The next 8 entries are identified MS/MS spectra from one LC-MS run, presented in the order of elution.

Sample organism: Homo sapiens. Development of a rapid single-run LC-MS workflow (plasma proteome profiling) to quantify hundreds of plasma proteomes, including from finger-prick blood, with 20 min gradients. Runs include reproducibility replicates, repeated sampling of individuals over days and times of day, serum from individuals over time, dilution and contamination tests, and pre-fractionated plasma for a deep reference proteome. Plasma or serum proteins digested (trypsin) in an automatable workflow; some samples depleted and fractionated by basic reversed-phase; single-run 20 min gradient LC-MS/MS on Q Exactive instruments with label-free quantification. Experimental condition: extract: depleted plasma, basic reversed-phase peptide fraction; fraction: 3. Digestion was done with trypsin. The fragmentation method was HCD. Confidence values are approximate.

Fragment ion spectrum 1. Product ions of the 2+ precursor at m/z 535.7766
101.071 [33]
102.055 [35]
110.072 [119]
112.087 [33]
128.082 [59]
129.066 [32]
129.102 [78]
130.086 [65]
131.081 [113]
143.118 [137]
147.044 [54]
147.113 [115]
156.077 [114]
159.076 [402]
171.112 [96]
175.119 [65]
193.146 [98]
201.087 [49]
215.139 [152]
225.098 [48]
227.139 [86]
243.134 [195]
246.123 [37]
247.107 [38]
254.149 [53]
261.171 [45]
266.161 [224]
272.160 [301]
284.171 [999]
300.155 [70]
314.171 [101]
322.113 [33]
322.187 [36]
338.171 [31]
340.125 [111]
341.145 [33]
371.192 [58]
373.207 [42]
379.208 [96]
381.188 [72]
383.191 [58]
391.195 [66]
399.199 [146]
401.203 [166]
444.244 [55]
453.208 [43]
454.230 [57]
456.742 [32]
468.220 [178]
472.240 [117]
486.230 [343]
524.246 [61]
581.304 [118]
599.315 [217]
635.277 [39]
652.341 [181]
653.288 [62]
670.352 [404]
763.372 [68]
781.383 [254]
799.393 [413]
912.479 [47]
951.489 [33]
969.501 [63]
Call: TGLEAISN[Deamidated]HK (prob. 0.99)
PTMs: deamidation on N8
Fragment annotation: 102.055 is imm. E; 110.072 is imm. H; 129.102 is y1-H2O; 130.086 is y1-NH3; 131.081 is a2; 143.118 is internal GL-CO; 147.113 is y1; 159.076 is b2; 171.112 is internal GL; 201.087 is internal EA; 215.139 is internal LE-CO; 243.134 is internal LE; 254.149 is b3-H2O; 266.161 is y2-H2O; 272.160 is b3; 284.171 is y2; 300.155 is internal GLE; 314.171 is internal LEA; 322.113 is internal SN[Deamidated]H-H2O; 340.125 is internal SN[Deamidated]H; 371.192 is internal GLEA; 373.207 is a4; 381.188 is y3-H2O; 383.191 is b4-H2O; 391.195 is y7-H2O++; 399.199 is y3; 401.203 is b4; 444.244 is a5; 453.208 is internal ISN[Deamidated]H; 454.230 is b5-H2O; 456.742 is y8++; 468.220 is y4-H2O; 472.240 is b5; 486.230 is y4; 581.304 is y5-H2O; 599.315 is y5; 652.341 is y6-H2O; 670.352 is y6; 781.383 is y7-H2O; 799.393 is y7; 912.479 is y8; 951.489 is y9-H2O; 969.501 is y9

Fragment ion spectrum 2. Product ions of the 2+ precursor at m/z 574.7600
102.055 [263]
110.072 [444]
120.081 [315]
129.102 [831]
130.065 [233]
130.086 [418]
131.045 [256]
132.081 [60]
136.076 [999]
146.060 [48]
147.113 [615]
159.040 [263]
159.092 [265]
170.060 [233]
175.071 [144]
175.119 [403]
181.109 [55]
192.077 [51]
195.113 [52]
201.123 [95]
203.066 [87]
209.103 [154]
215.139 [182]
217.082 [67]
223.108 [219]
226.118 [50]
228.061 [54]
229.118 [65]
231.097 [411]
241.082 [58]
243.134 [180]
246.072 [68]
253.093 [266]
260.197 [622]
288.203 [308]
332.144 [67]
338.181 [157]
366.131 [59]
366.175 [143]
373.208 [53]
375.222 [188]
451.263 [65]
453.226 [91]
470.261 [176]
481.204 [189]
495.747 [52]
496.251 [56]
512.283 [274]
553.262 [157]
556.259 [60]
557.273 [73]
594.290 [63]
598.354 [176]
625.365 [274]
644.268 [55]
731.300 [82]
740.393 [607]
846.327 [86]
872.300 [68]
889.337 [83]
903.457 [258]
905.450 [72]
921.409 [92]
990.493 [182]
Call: [Carbamyl]-DSYDLHDLK (prob. 0.90)
PTMs: carbamylation on the N-terminus
Fragment annotation: 110.072 is imm. H; 129.102 is y1-H2O; 130.086 is y1-NH3; 131.045 is a1; 136.076 is imm. Y; 147.113 is y1; 159.040 is b1; 201.123 is internal DL-CO; 228.061 is b2-H2O; 229.118 is internal DL; 246.072 is b2; 253.093 is internal HD; 260.197 is y2; 366.131 is internal SYD; 366.175 is internal DLH; 375.222 is y3; 481.204 is internal DLHD; 495.747 is y8++; 496.251 is y8++ M+1; 512.283 is y4; 625.365 is y5; 740.393 is y6; 889.337 is b7; 903.457 is y7; 990.493 is y8

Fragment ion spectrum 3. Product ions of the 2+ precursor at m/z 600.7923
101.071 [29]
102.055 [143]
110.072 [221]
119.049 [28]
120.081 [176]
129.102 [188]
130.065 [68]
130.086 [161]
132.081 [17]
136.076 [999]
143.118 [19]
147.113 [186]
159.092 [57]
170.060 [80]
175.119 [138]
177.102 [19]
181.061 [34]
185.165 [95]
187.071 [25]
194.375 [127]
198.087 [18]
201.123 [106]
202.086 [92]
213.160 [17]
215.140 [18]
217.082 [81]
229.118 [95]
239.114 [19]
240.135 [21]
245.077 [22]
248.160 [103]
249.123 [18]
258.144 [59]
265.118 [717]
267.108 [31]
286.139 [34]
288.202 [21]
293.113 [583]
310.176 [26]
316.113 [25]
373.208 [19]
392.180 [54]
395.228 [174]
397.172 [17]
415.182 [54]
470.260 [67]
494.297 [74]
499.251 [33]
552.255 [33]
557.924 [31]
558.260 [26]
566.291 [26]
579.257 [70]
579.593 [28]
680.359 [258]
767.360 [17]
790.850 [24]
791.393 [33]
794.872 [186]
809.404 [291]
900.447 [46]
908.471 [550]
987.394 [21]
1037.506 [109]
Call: YEVQ[Deamidated]GEVFTK (prob. 0.99)
PTMs: deamidation on Q4
Fragment annotation: 102.055 is imm. E; 120.081 is imm. F; 129.102 is y1-H2O; 130.086 is y1-NH3; 136.076 is imm. Y; 147.113 is y1; 187.071 is internal Q[Deamidated]G; 201.123 is internal EV-CO; 229.118 is internal EV; 248.160 is y2; 249.123 is internal FT; 265.118 is a2; 286.139 is internal VQ[Deamidated]G; 293.113 is b2; 316.113 is internal Q[Deamidated]GE; 392.180 is b3; 395.228 is y3; 415.182 is internal EVQ[Deamidated]G; 494.297 is y4; 680.359 is y6; 791.393 is y7-H2O; 809.404 is y7; 908.471 is y8; 1037.506 is y9

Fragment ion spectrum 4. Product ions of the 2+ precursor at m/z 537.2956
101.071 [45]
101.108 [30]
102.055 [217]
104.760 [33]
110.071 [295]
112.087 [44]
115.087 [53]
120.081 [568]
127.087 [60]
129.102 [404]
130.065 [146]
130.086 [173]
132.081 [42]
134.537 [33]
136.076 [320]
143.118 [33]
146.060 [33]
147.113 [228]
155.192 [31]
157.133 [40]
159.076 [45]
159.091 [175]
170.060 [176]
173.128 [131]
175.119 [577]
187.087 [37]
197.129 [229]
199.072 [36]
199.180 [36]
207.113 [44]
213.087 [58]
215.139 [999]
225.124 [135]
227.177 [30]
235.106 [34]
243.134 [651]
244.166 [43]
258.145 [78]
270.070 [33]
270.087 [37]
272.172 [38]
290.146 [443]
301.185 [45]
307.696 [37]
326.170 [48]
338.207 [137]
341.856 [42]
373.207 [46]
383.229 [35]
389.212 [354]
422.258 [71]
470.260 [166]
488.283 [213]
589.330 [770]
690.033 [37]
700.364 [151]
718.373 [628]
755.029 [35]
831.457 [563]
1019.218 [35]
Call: ELLETVVN[Deamidated]R (prob. 0.99)
PTMs: deamidation on N8
Fragment annotation: 102.055 is a1; 112.087 is imm. R-NH3; 175.119 is y1; 199.180 is internal LL-CO; 215.139 is a2; 225.124 is b2-H2O; 227.177 is internal LL; 243.134 is b2; 290.146 is y2; 338.207 is b3-H2O; 389.212 is y3; 488.283 is y4; 589.330 is y5; 700.364 is y6-H2O; 718.373 is y6; 831.457 is y7

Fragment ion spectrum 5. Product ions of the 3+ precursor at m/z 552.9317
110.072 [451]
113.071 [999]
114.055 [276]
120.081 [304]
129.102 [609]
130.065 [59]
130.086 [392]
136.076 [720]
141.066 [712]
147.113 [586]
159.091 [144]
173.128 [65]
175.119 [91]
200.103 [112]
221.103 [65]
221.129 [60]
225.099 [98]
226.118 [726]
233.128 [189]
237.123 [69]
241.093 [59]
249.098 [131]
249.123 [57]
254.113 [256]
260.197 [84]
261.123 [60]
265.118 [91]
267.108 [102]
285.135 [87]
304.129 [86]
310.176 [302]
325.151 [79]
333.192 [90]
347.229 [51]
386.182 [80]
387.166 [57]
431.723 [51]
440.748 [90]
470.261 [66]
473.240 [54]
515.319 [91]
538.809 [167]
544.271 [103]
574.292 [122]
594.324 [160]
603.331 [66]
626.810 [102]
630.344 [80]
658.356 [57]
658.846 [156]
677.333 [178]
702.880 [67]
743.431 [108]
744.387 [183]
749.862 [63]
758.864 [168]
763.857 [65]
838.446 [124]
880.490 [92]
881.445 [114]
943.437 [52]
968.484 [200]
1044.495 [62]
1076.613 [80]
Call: [Carbamyl]-PYTFHSHGITYYK (prob. 0.99)
PTMs: carbamylation on the N-terminus
Fragment annotation: 110.072 is imm. H; 113.071 is a1; 120.081 is imm. F; 129.102 is y1-H2O; 130.086 is y1-NH3; 136.076 is imm. Y; 141.066 is b1; 147.113 is y1; 221.129 is internal TF-CO; 225.099 is internal HS; 237.123 is y3++; 249.123 is internal TF; 265.118 is internal YT; 285.135 is internal FH; 304.129 is b2; 310.176 is y2; 386.182 is internal TFH; 387.166 is b3-H2O; 473.240 is y3; 544.271 is y9-H2O++; 574.292 is y4; 626.810 is y10++; 677.333 is y11++; 744.387 is y6; 749.862 is y12-H2O++; 758.864 is y12++; 881.445 is y7; 968.484 is y8

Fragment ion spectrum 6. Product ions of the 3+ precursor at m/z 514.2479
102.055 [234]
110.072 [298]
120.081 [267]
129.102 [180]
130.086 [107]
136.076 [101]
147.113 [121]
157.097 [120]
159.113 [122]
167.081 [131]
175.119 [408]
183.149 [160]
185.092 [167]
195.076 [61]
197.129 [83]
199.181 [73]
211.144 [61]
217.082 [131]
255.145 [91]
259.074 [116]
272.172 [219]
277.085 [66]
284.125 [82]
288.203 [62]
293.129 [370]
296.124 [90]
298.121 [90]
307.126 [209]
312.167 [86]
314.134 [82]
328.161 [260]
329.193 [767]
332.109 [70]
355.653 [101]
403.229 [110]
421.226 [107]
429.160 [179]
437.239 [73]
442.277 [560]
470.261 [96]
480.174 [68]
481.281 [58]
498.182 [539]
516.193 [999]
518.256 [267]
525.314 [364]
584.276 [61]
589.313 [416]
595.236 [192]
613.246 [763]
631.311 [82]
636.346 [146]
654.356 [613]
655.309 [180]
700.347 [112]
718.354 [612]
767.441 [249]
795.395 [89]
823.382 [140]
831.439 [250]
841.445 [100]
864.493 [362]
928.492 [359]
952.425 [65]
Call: PSEDSPPLEM[Oxidation]LGPR (prob. 0.99)
PTMs: oxidation on M10
Fragment annotation: 102.055 is imm. E; 157.097 is a2; 167.081 is b2-H2O; 175.119 is y1; 183.149 is internal PL-CO; 185.092 is b2; 211.144 is internal PL; 217.082 is internal SE; 255.145 is y2-NH3; 259.074 is internal EM[Oxidation]-H2O; 272.172 is y2; 277.085 is internal EM[Oxidation]; 296.124 is b3-H2O; 312.167 is y3-NH3; 314.134 is b3; 329.193 is y3; 332.109 is internal SED; 429.160 is b4; 437.239 is internal PPLE; 442.277 is y4; 498.182 is b5-H2O; 516.193 is b5; 525.314 is y5-CH4SO; 584.276 is internal PPLEM[Oxidation]; 589.313 is y5; 595.236 is b6-H2O; 613.246 is b6; 654.356 is y6-CH4SO; 700.347 is y6-H2O; 718.354 is y6; 767.441 is y7-CH4SO; 823.382 is b8; 831.439 is y7; 864.493 is y8-CH4SO; 928.492 is y8; 952.425 is b9

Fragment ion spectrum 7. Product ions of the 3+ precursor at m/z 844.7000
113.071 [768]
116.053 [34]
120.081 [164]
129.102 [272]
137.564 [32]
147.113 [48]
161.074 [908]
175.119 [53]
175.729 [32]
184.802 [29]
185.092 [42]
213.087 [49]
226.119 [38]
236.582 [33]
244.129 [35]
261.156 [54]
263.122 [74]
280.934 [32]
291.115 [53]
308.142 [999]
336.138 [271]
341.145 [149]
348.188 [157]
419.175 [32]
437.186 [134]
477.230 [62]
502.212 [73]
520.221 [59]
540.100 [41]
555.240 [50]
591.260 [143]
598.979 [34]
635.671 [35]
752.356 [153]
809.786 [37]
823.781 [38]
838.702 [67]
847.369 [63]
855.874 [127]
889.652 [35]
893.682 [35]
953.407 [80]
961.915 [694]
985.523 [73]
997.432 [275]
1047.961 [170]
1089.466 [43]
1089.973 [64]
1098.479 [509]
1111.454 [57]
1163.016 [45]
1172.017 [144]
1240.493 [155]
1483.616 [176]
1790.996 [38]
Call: [Acetyl]-M[Oxidation]FTTAPDQVDKEDEDFQESNK (prob. 0.90)
PTMs: acetylation on the N-terminus and oxidation on M1
Fragment annotation: 120.081 is imm. F; 129.102 is y1-H2O; 147.113 is y1; 185.092 is internal PD-CO; 213.087 is internal PD; 244.129 is y2-NH3; 261.156 is y2; 341.145 is internal PDQ; 348.188 is y3; 477.230 is y4; 502.212 is internal KEDE; 555.240 is internal PDQVD; 752.356 is y6; 847.369 is y14-NH3++; 855.874 is y14++; 953.407 is y16-NH3++; 961.915 is y16++; 997.432 is y17++; 1047.961 is y18++; 1089.973 is y19-NH3++; 1098.479 is y19++; 1111.454 is y9; 1163.016 is y20-H2O++; 1172.017 is y20++; 1240.493 is y10; 1483.616 is y12

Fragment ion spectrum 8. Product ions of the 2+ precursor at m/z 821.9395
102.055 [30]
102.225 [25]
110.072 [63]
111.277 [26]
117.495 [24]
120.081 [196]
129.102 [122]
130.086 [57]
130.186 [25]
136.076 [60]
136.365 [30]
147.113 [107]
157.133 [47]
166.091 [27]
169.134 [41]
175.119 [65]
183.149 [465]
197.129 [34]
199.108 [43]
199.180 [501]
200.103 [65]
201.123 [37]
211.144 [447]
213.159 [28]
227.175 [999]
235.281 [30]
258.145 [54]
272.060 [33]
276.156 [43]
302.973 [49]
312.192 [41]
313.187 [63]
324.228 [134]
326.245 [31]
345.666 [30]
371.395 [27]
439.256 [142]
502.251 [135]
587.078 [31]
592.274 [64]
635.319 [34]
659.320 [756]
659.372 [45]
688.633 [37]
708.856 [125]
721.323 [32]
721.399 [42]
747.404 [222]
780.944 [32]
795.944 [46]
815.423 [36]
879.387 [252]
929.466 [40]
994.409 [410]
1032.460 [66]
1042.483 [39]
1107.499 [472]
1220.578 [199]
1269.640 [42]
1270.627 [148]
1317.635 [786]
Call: LLVPLLDGTEC[Carbamidomethyl]GVEK (prob. 0.99)
PTMs: carbamidomethylation on C11
Fragment annotation: 102.055 is imm. E; 129.102 is y1-H2O; 130.086 is y1-NH3; 147.113 is y1; 169.134 is internal VP-CO; 183.149 is internal PL-CO; 197.129 is internal VP; 199.180 is a2; 211.144 is internal PL; 213.159 is internal LV; 227.175 is b2; 258.145 is y2-H2O; 276.156 is y2; 324.228 is internal PLL; 326.245 is b3; 439.256 is internal PLLD; 592.274 is y5; 659.320 is y12++; 708.856 is y13++; 721.323 is y6; 879.387 is y8; 994.409 is y9; 1107.499 is y10; 1220.578 is y11; 1317.635 is y12